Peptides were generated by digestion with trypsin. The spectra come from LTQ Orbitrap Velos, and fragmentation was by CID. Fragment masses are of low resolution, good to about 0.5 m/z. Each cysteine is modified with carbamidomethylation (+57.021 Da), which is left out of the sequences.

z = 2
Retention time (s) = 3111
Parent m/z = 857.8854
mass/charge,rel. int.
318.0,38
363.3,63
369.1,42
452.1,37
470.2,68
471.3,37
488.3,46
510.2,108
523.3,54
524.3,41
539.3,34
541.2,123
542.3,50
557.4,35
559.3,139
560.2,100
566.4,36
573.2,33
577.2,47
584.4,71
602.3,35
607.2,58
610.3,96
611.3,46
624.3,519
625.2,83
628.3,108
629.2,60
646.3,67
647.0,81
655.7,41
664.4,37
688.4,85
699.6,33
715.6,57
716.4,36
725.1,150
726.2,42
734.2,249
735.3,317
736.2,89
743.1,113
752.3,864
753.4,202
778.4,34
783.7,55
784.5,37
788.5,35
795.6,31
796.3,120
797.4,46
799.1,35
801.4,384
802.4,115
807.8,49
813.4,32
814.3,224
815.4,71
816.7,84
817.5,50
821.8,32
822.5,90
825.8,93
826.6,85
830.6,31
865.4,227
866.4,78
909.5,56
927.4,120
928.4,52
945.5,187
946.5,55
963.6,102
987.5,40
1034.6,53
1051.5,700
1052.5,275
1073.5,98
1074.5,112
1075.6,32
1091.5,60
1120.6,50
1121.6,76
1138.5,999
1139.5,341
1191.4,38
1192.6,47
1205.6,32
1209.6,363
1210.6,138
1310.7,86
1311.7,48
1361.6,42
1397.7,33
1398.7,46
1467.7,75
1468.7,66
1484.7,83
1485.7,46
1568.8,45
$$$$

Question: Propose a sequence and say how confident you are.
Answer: {"TESSTASWIQNM(ox)DTK": "confident"}

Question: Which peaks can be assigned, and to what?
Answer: 363.3 -> y3 | 488.3 -> b5-H2O | 510.2 -> y4 | 559.3 -> b6-H2O | 577.2 -> b6 | 607.2 -> y5-NH3 | 624.3 -> y5 | 625.2 -> y5 M+1 | 646.3 -> b7-H2O | 647.0 -> y11-H2O²⁺ | 664.4 -> b7 | 743.1 -> y13²⁺ | 752.3 -> y6 | 753.4 -> y6 M+1 | 865.4 -> y7 | 866.4 -> y7 M+1 | 945.5 -> b9-H2O | 946.5 -> b9-H2O M+1 | 963.6 -> b9 | 1051.5 -> y8 | 1052.5 -> y8 M+1 | 1073.5 -> b10-H2O | 1074.5 -> b10-NH3 | 1075.6 -> b10-NH3 M+1 | 1091.5 -> b10 | 1120.6 -> y9-H2O | 1121.6 -> y9-NH3 | 1138.5 -> y9 | 1139.5 -> y9 M+1 | 1192.6 -> y10-NH3 | 1205.6 -> b11 | 1209.6 -> y10 | 1210.6 -> y10 M+1 | 1310.7 -> y11 | 1311.7 -> y11 M+1 | 1397.7 -> y12 | 1484.7 -> y13 | 1485.7 -> y13 M+1 | 1568.8 -> b14

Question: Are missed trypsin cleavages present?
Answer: No site was missed.

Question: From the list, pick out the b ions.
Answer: b6, b7, b9, b10, b11 and b14.